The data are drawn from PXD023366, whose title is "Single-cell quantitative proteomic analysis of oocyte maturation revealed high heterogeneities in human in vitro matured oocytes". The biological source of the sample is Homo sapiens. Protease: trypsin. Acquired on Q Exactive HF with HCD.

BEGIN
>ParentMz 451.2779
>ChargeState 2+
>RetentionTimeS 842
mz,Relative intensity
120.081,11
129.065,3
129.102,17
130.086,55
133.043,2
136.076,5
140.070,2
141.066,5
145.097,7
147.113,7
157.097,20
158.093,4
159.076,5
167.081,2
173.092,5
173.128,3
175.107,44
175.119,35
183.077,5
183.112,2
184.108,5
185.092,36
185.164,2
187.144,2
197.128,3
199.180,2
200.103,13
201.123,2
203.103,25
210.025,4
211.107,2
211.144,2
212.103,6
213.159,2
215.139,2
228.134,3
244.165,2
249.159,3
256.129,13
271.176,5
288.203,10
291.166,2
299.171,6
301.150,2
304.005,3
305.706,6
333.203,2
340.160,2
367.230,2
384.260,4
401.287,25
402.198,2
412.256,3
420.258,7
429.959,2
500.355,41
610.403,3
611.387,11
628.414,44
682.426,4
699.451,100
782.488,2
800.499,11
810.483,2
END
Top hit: TTAQVLIR [high]
Formula: C39H72N12O12
Theoretical neutral mass: 900.5393 Da
Precursor mass error: +2.2 ppm
Explained intensity: 69%
Bonds covered: 7 of 7
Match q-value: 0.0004
Marked peaks:
145.097 int(TA-CO)
158.093 y_1-NH3
173.092 int(TA)
175.107 a_2
175.119 y_1
185.092 b_2-H2O
185.164 int(VL-CO)
200.103 int(AQ)
203.103 b_2
213.159 int(VL)
228.134 int(QV)
256.129 b_3-H2O
271.176 y_2-NH3
288.203 y_2
299.171 int(AQV)
301.150 int(TAQ)
384.260 y_3-NH3
401.287 y_3
402.198 b_4
412.256 int(AQVL)
500.355 y_4
611.387 y_5-NH3
628.414 y_5
682.426 y_6-NH3
699.451 y_6
782.488 y_7-H2O
800.499 y_7